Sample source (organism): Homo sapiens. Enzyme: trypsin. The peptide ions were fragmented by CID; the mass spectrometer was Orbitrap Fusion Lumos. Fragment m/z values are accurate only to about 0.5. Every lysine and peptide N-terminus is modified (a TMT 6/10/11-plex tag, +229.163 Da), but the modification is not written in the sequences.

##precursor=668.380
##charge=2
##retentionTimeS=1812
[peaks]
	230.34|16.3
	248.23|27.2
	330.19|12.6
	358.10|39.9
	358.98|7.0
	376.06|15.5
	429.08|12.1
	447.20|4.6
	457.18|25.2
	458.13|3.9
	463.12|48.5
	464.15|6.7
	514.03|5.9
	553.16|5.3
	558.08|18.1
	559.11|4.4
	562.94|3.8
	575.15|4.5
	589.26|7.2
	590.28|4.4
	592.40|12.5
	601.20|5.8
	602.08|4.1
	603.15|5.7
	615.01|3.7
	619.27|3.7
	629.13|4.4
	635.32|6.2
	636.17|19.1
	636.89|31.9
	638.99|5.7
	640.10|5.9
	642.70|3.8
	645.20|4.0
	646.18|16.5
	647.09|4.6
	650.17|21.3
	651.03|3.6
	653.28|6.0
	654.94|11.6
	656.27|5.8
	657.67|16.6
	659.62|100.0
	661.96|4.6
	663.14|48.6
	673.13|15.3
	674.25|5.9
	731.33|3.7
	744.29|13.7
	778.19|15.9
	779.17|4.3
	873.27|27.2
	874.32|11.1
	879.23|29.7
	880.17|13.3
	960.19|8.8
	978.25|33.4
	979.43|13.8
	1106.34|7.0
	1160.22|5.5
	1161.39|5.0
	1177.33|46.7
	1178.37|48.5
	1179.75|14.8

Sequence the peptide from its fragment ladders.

Given a precursor m/z of 668.380 and a charge of 2+, the neutral mass equals 1334.745 Da.

The y series goes from the C-terminus, and its starting value is water plus a proton (19.018):
y1 376.06: +357.04 = K(+229.16)
y2 463.12: +87.06 = S
y4 663.14: +200.02 = maybe A + E, or C + P, or L/I + S, or T + V; order not shown
y5 778.19: +115.05 = D
y6 879.23: +101.04 = T
y7 978.25: +99.02 = V
Taking the last y ion from MH+ leaves 357.50 = Q with the terminal +229.16

b ions read from the N-terminal end; the starting point is a proton (1.007):
b2 457.18: +456.17 = maybe A + R, or L/I + N, or Q + V, after taking off the terminal +229.16; order not shown
b3 558.08: +100.90 = T
b4 673.13: +115.05 = D
b5 744.29: +71.16 = A
b6 873.27: +128.98 = E
b7 960.19: +86.92 = S
Remaining mass between the last b ion and MH+ - H2O: 357.55 = K(+229.16)

The matching sequence is QVTDAESK, which has a calculated mass of 1334.745 Da.

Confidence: high, 99%
Interpreted peaks: {"b1 or y1-H2O": 358.10, "y1": 376.06, "a2": 429.08, "b2": 457.18, "b2 isotope": 458.13, "y2": 463.12, "y2 isotope": 464.15, "b3": 558.08, "b3 isotope": 559.11, "y3-NH3": 575.15, "y4-NH3": 646.18, "y4-NH3 isotope": 647.09, "b4-NH3": 656.27, "y4": 663.14, "b4": 673.13, "b4 isotope": 674.25, "b5": 744.29, "y5": 778.19, "y5 isotope": 779.17, "b6": 873.27, "b6 isotope": 874.32, "y6": 879.23, "y6 isotope": 880.17, "b7": 960.19, "y7": 978.25, "y7 isotope": 979.43}